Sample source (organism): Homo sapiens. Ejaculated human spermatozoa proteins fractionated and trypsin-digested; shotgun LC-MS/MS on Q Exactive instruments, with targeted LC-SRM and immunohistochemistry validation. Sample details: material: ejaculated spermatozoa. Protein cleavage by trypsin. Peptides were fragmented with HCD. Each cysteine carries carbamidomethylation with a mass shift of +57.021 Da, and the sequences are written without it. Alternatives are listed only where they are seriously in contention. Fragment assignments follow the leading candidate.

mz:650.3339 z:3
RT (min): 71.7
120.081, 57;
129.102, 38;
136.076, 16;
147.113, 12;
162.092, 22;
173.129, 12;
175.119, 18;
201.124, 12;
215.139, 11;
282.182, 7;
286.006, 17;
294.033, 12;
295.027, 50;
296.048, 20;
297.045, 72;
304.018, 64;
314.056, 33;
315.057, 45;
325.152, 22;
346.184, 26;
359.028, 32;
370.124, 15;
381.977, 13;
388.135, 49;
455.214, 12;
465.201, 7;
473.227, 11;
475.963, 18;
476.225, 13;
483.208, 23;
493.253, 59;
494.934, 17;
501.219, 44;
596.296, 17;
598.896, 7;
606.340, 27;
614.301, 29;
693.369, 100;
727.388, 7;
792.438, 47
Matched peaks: y1 +R at 175.119; y3 +GN at 346.184; y4 +F at 493.253; y5 +I at 606.340; y6 +S at 693.369; y7 +V at 792.438; b3 +(ac)-ETD at 388.135; b4 +L at 501.219; b5 +L at 614.301; b6 +L at 727.388; y4-NH3 at 476.225; b3-H2O at 370.124; b4-H2O at 483.208; b5-H2O at 596.296; a4 at 473.227; internal SL-CO at 173.129; internal SL at 201.124; Imm-F at 120.081
Assignment: (ac)-ETDLLLDDSLVSIFGNR - almost certain
Molecular formula: C85H137N21O31 | Theoretical neutral mass: 1947.9789 Da | Precursor error: +0.5 ppm | Matched intensity: 51% | Protein: Peroxiredoxin-5, mitochondrial (PRDX5, P30044) | Residues: 160-176 | Organism: Homo sapiens | Precursor neutral mass: 1947.980 Da | Stretches of unproven order: E1-D3, D7-L10, G15-N16